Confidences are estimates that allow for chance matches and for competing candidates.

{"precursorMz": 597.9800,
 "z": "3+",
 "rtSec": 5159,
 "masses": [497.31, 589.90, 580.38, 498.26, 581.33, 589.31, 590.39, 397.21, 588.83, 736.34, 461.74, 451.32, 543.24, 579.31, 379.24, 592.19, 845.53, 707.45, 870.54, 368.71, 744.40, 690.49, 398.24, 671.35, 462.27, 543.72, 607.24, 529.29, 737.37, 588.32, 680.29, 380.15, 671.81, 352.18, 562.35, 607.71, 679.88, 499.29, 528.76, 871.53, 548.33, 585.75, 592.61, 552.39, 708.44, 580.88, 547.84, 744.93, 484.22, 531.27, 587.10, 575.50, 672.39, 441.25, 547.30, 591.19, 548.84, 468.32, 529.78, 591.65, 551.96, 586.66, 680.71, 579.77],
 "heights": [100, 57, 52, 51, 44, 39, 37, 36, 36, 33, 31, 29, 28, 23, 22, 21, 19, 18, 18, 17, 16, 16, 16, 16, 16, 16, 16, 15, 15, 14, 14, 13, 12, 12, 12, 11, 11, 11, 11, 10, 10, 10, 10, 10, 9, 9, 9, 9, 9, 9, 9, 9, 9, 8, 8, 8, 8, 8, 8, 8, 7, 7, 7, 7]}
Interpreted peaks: y(1) +K[iTRAQ8plex] 451.32; y(2) +Q 579.31; y(3) +Q 707.45; y(4) +Y 870.54; y(5) 2+ +W 528.76; b(1) +[iTRAQ8plex]-Y 468.32; b(3) +MH 736.34; b(3) 2+ 368.71; b(4) 2+ +W 461.74; b(5) 2+ +Y 543.24; b(6) 2+ +Q 607.24; b(7) 2+ +Q 671.35; y(2)-NH3 562.35; y(3) M+1 708.44; b(3) M+1 737.37; y(4) M+1 871.53
Ranking:
1. [iTRAQ8plex]-YMHWYQQK[iTRAQ8plex] (very strong)
Chemical formula: C70[13C]14H122N20[15N]2O19S
Error: -11.5 ppm
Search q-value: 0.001

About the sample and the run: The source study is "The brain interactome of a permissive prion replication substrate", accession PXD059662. The material is from Mus musculus. Sample details: material: brain; treatment: in vivo formaldehyde crosslinking (transcardiac perfusion); extract: anti-PrP immunoprecipitation eluate (HuM-D18 Fab), tryptic peptides. Protease: trypsin. Tandem mass spectra were obtained on Orbitrap Fusion by means of CID fragmentation. Fragment tolerance: 0.5 m/z.